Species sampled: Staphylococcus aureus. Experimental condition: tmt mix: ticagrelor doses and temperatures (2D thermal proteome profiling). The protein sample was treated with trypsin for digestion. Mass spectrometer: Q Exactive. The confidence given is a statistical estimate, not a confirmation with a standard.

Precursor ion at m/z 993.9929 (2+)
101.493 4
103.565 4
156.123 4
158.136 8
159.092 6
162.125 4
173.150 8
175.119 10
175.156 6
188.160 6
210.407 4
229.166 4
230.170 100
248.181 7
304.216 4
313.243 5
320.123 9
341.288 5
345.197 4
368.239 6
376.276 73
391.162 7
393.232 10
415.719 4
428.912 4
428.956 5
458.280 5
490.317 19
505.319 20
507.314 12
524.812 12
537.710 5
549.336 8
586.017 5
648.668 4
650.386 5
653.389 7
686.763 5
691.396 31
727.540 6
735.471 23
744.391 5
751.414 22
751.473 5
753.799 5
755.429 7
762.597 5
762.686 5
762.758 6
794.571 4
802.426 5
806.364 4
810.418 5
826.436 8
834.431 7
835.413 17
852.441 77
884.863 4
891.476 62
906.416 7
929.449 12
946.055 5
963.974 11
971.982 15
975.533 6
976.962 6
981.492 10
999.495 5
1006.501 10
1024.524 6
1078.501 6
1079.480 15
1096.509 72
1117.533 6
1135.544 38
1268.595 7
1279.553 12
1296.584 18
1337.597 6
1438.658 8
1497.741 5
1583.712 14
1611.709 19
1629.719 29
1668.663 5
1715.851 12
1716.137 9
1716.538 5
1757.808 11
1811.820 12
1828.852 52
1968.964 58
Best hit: [+229.1629]-YRTSDEDAEWEK[+229.1629] (confident)
Explained intensity: 54% | Bonds covered: 9 of 11 | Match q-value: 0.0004 | From protein: Pyruvate dehydrogenase E1 component subunit alpha (pdhA, P60089) | Position in protein: 283-294 | Measured neutral mass: 1985.971 Da | Stretches of unproven order: S4-D5, A8-E9
Annotation:
159.092,imm W
230.170,cleaved tag
376.276,y1
393.232,b1
505.319,y2
549.336,b2
650.386,b3
691.396,y3
802.426,y4-H2O
806.364,b11²⁺
834.431,b5-H2O
835.413,b5-NH3
852.441,b5
891.476,y5
981.492,b6
1006.501,y6
1078.501,b7-H2O
1079.480,b7-NH3
1096.509,b7
1117.533,y7-H2O
1135.544,y7
1268.595,a9
1279.553,b9-NH3
1296.584,b9
1337.597,y9
1438.658,y10
1583.712,a11
1611.709,b11